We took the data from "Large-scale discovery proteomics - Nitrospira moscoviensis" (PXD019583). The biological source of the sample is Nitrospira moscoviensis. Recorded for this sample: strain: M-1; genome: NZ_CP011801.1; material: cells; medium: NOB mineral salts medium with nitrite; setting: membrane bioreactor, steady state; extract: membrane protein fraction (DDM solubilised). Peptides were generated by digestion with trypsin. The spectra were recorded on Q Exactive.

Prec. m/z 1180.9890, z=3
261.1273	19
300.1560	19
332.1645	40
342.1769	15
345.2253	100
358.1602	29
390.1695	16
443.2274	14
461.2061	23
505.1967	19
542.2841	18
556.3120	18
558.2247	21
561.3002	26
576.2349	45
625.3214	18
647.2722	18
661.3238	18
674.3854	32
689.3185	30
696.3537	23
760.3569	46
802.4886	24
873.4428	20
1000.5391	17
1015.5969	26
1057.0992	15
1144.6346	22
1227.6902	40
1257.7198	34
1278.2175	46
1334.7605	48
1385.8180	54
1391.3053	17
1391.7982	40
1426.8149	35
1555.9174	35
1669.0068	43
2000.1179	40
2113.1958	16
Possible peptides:
1. AM[+15.9949]LEDIAILTGGQVISEDLGIKLENVKLTDLGR	0.90
PTMs: oxidation on M2
Molecular formula: C154H266N40O52S
Calculated monoisotopic mass: 3539.9121 Da
Precursor error: +9.3 ppm
Share of listed intensity explained: 94%
Source protein: Chaperonin GroEL (groEL, A0A0K2G9S5)
Stretches of unproven order: A1-L3, G11-V14, S16-D18, G20-I21, N25-V26, T29-D30, L31-R33
Peak annotations: int(M[+15.9949]L) 261.1273, int(DIA) 300.1560, b3 332.1645, int(GGQV) 342.1769, y3 345.2253, int(LED) 358.1602, int(M[+15.9949]LE) 390.1695, y4-17 443.2274, b4 461.2061, int(M[+15.9949]LED) 505.1967, b5-18 558.2247, y5 561.3002, b5 576.2349, b6-64 625.3214, a6 661.3238, y6 674.3854, b6 689.3185, b7-64 696.3537, b7 760.3569, y7 802.4886, b8 873.4428, y9 1015.5969, y19^2 1057.0992, y10 1144.6346, y23^2 1227.6902, y11 1257.7198, y24^2 1278.2175, y25^2 1334.7605, y12 1385.8180, y26^2 1391.3053, y26^2 iso1 1391.7982, y27^2 1426.8149, y14 1555.9174, y15 1669.0068, y18 2000.1179, y19 2113.1958